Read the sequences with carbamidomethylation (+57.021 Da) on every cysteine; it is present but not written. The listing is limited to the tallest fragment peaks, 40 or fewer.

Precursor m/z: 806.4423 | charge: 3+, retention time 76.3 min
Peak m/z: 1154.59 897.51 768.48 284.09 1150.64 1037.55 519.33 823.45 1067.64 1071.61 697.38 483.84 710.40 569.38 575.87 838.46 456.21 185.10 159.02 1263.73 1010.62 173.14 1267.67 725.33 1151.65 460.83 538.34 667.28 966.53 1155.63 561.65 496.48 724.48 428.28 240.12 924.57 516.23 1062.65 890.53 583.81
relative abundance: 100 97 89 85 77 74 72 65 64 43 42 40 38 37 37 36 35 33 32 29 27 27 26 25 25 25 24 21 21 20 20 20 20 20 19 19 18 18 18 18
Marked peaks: {"y1": 185.10, "y2": 284.09, "y4": 456.21, "b9^2+": 483.84, "b10^2+": 519.33, "y5": 569.38, "b11^2+": 575.87, "b13-H2O^2+ or b13-NH3^2+": 667.28, "y6": 697.38, "b7": 725.33, "y7": 768.48, "b8": 838.46, "y8": 897.51, "b9": 966.53, "y9": 1010.62, "b10": 1037.55, "y20-H2O^2+": 1062.65, "y10 or b21^2+": 1067.64, "y20^2+": 1071.61, "b11": 1150.64, "b11 M+1": 1151.65, "y11": 1154.59, "y11 M+1": 1155.63, "b12": 1263.73, "y12": 1267.67}
Sequences that fit: {"FGAQLAHIQALISGIEAQLGDVR[Label:13C(6)15N(4)]": 0.99}
Calculated mass: 2416.3102 Da; Backbone bonds with an ion: 15 of 22; Source protein: Keratin, type I cytoskeletal 19 (KRT19, P08727); Protein positions: 331-353; Protein's organism: Homo sapiens; Residues whose order the peaks leave open: F1-A3, Q4-H7, S13-G14, G20-D21

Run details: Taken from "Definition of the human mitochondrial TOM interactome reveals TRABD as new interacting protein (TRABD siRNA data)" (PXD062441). The specimen is from Homo sapiens. The proteins underwent trypsin digestion. Instrument used: Orbitrap Ascend. Fragmentation used: HCD. The fragment scans are low resolution (about ±0.5 m/z).